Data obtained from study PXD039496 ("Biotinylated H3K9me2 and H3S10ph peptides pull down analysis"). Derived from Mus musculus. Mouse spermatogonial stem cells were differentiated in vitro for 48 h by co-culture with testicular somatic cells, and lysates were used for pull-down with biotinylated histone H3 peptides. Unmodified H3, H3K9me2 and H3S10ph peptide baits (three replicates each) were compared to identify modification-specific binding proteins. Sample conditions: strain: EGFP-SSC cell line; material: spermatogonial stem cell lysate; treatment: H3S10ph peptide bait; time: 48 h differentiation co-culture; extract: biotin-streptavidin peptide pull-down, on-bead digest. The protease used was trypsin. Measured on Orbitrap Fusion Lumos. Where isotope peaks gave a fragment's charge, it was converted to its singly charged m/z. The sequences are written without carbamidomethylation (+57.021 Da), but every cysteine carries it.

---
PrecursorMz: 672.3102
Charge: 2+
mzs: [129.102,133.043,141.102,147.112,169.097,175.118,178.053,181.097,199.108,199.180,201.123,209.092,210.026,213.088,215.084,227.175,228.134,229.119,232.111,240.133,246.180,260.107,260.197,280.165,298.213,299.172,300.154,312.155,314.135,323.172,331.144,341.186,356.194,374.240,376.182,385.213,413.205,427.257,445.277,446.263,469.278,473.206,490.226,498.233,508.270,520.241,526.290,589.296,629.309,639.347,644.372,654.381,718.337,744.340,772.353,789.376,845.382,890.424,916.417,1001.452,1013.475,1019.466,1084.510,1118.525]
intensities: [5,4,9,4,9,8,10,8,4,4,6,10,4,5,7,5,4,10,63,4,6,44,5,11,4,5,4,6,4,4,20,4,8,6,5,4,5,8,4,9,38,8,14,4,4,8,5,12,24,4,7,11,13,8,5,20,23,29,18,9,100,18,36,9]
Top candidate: CVAPATDCPPQK
ID confidence: very high, 99%
Mods: only the fixed ones; Elemental formula: C55H90N16O19S2; Error: +3.6 ppm; Intensity explained: 54%; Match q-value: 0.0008; Protein's organism: Mus musculus
Matched peaks:
- 147.112: y1
- 469.278: y4
- 629.309: y5
- 744.340: y6
- 845.382: y7
- 916.417: y8
- 1013.475: y9
- 1084.510: y10
- 260.107: b2
- 331.144: b3
- 129.102: y1-H2O
- 498.233: y9-H2O²⁺
- 133.043: a1
- 232.111: a2
- 141.102: AP-CO internal
- 169.097: AP internal
- 240.133: APA internal
- 323.172: PPQ internal